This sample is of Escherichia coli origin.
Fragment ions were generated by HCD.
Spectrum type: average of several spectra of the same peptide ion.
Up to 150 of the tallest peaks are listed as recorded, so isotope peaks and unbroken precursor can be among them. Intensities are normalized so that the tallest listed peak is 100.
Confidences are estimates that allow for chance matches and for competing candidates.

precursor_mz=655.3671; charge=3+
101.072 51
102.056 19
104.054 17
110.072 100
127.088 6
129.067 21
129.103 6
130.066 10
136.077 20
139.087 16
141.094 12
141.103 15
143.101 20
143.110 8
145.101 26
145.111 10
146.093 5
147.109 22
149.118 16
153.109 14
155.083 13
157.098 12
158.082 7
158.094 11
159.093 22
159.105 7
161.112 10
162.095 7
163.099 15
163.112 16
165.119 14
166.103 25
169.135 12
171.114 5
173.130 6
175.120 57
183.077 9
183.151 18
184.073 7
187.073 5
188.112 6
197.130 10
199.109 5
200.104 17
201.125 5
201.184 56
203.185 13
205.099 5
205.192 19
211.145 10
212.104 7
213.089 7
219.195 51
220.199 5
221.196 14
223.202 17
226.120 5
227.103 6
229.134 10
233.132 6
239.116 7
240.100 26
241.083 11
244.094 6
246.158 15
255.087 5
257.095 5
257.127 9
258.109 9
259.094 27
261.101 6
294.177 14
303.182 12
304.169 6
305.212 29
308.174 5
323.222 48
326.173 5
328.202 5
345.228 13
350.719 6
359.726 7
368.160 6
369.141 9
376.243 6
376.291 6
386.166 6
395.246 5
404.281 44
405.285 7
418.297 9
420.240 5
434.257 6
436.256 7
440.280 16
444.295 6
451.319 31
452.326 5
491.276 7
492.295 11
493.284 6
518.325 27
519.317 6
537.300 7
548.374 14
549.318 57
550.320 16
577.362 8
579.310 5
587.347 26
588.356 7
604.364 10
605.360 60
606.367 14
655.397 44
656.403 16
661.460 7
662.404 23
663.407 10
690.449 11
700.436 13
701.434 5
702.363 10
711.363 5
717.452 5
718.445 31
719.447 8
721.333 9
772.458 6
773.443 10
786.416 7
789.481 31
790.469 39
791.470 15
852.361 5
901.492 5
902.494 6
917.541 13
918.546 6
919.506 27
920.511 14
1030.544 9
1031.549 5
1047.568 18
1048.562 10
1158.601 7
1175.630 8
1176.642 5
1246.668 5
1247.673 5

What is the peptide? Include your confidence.
(itraq8)-VNSLAQQEQLGFVAR
Reliability: 99%
Other contenders: none close

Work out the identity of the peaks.
imm(Q): 101.072
imm(E): 102.056
y1-17: 158.094
y1: 175.120
y2-17: 229.134
y2: 246.158
internal GFV: 304.169
tag ion: 305.212
y3-17: 328.202
y3: 345.228
internal QQE-18: 368.160
a1: 376.291
internal QQE: 386.166
b1: 404.281
b1 isotope: 405.285
y4: 492.295
b2: 518.325
y5: 549.318
y5 isotope: 550.320
a3: 577.362
y10-18^2: 579.310
b3-18: 587.347
b3-18 isotope: 588.356
b3: 605.360
b3 isotope: 606.367
y6: 662.404
y6 isotope: 663.407
a4: 690.449
b4-18: 700.436
b4-18 isotope: 701.434
b4: 718.445
b4 isotope: 719.447
b5-17: 772.458
y7-17: 773.443
b5: 789.481
y7: 790.469
y7 isotope: 791.470
y8-18: 901.492
y8-18 isotope: 902.494
b6: 917.541
b6 isotope: 918.546
y8: 919.506
y8 isotope: 920.511
y9-17: 1030.544
y9-17 isotope: 1031.549
y9: 1047.568
y9 isotope: 1048.562
y10-17: 1158.601
y10: 1175.630
y10 isotope: 1176.642
y11: 1246.668
y11 isotope: 1247.673

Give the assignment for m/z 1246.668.
For m/z 1246.668, the assignment is y11: the last 11 residues (AQQEQLGFVAR), charge 1+.

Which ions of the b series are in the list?
b1, b2, b3, b4, b5 and b6.

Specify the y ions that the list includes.
y1, y2, y3, y4, y5, y6, y7, y8, y9, y10 and y11.